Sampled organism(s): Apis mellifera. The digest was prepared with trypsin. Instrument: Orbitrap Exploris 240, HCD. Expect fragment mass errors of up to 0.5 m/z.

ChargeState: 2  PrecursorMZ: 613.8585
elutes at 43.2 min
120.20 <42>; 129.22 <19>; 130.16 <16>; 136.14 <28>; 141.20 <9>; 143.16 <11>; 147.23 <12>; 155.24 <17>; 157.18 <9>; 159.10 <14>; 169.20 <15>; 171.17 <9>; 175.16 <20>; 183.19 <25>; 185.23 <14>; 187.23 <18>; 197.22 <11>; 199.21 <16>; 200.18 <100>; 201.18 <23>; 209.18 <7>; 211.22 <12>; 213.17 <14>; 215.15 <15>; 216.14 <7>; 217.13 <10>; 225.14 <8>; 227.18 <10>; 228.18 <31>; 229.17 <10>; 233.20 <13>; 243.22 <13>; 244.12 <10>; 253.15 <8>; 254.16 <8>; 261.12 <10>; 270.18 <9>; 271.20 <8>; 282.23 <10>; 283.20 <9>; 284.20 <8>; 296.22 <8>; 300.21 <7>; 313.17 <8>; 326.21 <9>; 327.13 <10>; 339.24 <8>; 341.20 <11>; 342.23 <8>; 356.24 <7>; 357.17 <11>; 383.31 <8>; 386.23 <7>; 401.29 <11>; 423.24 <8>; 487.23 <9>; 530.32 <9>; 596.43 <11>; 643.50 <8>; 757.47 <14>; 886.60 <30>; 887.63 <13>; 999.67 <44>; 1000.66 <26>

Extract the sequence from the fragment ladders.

The 2+ precursor ion, m/z 613.8585, has neutral mass 1225.702 Da.

y ions: C-terminus first, starting mass water plus a proton (19.018):
y1 175.16: +156.14 = R
y3 401.29: +226.13 = a gap that may be E + P, or L/I + L/I (this step gives no order)
y4 530.32: +129.03 = E
y5 643.50: +113.18 = L/I
y6 757.47: +113.97 = N
y7 886.60: +129.13 = E
y8 999.67: +113.07 = L/I
Step from the last y ion to MH+: 227.04 = a gap that may be A + R, or K/Q + V, or L/I + N (this step gives no order)

b ladder, starting at 1.007 for a proton, read from the N-terminus:
b2 228.18: +227.17 = a gap that may be A + R, or K/Q + V, or L/I + N (this step gives no order)
b3 341.20: +113.02 = L/I

So far the sequence reads <gap 227.17>LENLE<gap 226.13>R, with masses in place of the unread parts. Any L could be I.

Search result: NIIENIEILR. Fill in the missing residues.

227.17 = NI (calculated 227.127)
226.13 = IL (calculated 226.168)
Its calculated mass is 1225.703 Da, and the precursor gives 1225.702.

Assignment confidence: confident
Peak annotations:
157.18: y1-H2O+
175.16: y1+
200.18: a2+
211.22: b2-NH3+
228.18: b2+
270.18: y2-H2O+
313.17: a3+
341.20: b3+
383.31: y3-H2O+
401.29: y3+
530.32: y4+
643.50: y5+
757.47: y6+
886.60: y7+
887.63: y7+ isotope
999.67: y8+
1000.66: y8+ isotope